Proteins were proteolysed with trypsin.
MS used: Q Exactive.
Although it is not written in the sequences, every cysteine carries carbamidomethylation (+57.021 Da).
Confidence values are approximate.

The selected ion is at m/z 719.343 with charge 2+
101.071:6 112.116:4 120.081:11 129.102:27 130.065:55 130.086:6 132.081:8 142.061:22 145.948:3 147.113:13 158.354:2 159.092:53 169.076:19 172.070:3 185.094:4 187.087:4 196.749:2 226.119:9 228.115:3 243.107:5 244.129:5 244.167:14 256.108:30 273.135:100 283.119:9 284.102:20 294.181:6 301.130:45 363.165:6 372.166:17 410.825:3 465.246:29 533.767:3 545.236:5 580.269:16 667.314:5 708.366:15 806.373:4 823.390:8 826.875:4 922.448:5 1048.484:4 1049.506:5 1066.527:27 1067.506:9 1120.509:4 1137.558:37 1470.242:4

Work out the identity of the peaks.
120.08 immonium F
129.10 y1-H2O
130.09 y1-NH3
147.11 y1
159.09 immonium W
172.07 internal-GN
244.13 internal-DK
273.14 a2
283.12 b2-H2O
284.10 b2-NH3
294.18 y2
301.13 b2
372.17 b3
465.25 y4
533.77 y10++
580.27 y5
708.37 y6
806.37 y7-NH3
823.39 y7
922.45 y8
1049.51 y10-NH3
1066.53 y10
1120.51 y11-NH3
1137.56 y11

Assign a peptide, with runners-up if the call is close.
NWAGSVDKDGNFK
Reliability: 0.99

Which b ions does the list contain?
b2 and b3.

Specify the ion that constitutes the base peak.
What appears at m/z 273.135 is a2, namely the first 2 residues (NW), charge 1+, minus CO.

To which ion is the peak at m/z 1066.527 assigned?
m/z 1066.527 = y10; the last 10 residues (GSVDKDGNFK), charge 1+.